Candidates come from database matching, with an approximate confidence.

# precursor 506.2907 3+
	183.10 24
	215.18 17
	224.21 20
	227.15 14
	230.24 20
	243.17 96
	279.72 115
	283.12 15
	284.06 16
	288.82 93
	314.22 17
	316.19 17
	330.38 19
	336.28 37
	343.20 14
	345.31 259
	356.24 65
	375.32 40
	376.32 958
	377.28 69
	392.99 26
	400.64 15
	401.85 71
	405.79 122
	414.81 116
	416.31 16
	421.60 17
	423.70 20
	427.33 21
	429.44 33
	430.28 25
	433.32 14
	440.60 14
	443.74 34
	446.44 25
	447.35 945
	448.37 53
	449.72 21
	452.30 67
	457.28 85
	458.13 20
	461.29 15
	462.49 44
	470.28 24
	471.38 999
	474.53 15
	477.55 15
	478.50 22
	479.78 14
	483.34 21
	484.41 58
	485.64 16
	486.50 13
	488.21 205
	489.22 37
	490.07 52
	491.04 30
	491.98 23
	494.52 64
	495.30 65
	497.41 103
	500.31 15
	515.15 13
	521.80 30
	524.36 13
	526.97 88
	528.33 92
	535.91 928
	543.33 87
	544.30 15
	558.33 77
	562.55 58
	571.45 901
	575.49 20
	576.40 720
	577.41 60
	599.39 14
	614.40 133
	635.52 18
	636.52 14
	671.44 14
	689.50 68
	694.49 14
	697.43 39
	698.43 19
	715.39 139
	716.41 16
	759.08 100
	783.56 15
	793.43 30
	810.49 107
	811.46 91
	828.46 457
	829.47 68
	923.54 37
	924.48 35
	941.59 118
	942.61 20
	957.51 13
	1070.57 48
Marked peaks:
mz,ion
376.32,y1 +K[+229.1629]
447.35,y2 +A
576.40,y3 +E
288.82,y3^2
689.50,y4 +L
345.31,y4^2
401.85,y5^2 +I
452.30,y6^2 +T
488.21,y7^2 +A
543.33,b4
614.40,b5 +A
715.39,b6 +T
828.46,b7 +I
414.81,b7^2
941.59,b8 +L
471.38,b8^2
1070.57,b9 +E
535.91,b9^2
571.45,b10^2 +A
429.44,y2-H2O
558.33,y3-H2O
810.49,b7-H2O
405.79,b7-H2O^2
923.54,b8-H2O
526.97,b9-H2O^2
377.28,y1 13C
448.37,y2 13C
544.30,b4 13C
577.41,y3 13C
716.41,b6 13C
829.47,b7 13C
942.61,b8 13C
Best match: WENIATILEAK[+229.1629]
Confidence: firm, 99%
Chemical formula: C67[13C]4H114N15[15N]O20
Calculated mass: 1515.8500 Da
Share of listed intensity explained: 79%
Bond coverage: 7 of 10
Measured neutral mass: 1515.850 Da
Order not shown by the fragments: W1-I4

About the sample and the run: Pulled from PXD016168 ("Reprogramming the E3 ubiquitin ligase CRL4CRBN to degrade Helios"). Source organism: Homo sapiens. The sample: run type: fraction series; strain: Jurkat; material: cells; health: T-cell acute lymphoblastic leukemia cell line; time: 4 hours; tmt channels: vehicle (DMSO) x3, ALV1 1 µM, ALV2 1 µM; fraction: 12. Proteolysis: trypsin. The instrument in this experiment was Orbitrap Fusion Lumos; ions were fragmented by CID. MS2 resolution: low (0.5 m/z tolerance).